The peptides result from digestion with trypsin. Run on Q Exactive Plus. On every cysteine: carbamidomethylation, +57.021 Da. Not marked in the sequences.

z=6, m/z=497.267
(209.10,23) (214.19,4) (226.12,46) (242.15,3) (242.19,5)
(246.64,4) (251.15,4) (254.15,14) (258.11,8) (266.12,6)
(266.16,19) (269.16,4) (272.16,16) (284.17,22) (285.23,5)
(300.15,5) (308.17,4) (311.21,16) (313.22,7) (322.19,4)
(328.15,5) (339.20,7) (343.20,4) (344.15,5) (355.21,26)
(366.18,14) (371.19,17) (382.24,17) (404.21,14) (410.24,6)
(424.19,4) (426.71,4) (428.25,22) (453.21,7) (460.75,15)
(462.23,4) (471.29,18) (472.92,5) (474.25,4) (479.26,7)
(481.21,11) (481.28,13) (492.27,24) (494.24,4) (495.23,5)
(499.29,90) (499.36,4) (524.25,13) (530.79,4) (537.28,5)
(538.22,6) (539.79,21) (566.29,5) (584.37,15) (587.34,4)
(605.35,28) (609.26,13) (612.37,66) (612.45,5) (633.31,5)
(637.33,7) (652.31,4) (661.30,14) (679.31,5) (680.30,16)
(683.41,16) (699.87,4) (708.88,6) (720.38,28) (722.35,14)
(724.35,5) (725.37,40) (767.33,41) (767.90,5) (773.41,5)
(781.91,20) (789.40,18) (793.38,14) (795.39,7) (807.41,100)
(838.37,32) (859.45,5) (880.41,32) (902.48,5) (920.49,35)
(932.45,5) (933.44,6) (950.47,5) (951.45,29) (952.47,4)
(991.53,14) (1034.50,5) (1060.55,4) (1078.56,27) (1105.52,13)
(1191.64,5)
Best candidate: KIADALASAAGHLDDLPGALSALSDLHAHK [99%]
PTMs: none
Chemical formula: C130H212N38O42
Observed mass: 2977.558 Da
Residues whose order the peaks leave open: K1-I2, S8-D15, P17-A19, H29-K30
Fragment annotation: y7 at 807.41; b5 at 499.29; b6 at 612.37; int. PGA at 226.12; b15++ at 725.37; y8 at 920.49; y6 at 720.38; y5 at 605.35; y10 at 1078.56; y3 at 355.21; y4 at 492.27; int. HA at 209.10; y2 at 284.17; b4 at 428.25; y10++ at 539.79; b16++ at 781.91; y2-H2O at 266.16; y7-H2O at 789.40; a5 at 471.29; int. IADA at 371.19; b7 at 683.41; int. LAS at 272.16; a6 at 584.37; y8++ at 460.75; int. HLD at 366.18; y9 at 991.53; int. LAS-H2O at 254.15; y7++ at 404.21; b5-H2O at 481.28; int. ADA at 258.11; int. LPGA at 339.20; b3 at 313.22; int. SDLH at 453.21; int. AGH at 266.12; b4-H2O at 410.24; y14++ at 708.88; a3 at 285.23; y14+++ at 472.92; int. IAD at 300.15; y11 at 1191.64; y8-H2O at 902.48; b16-NH3++ at 773.41; b2 at 242.19; int. LDD at 344.15; int. LHA at 322.19; int. GHL at 308.17; int. ALAS at 343.20; y10-H2O at 1060.55; a2 at 214.19; int. HL at 251.15; y4++ at 246.64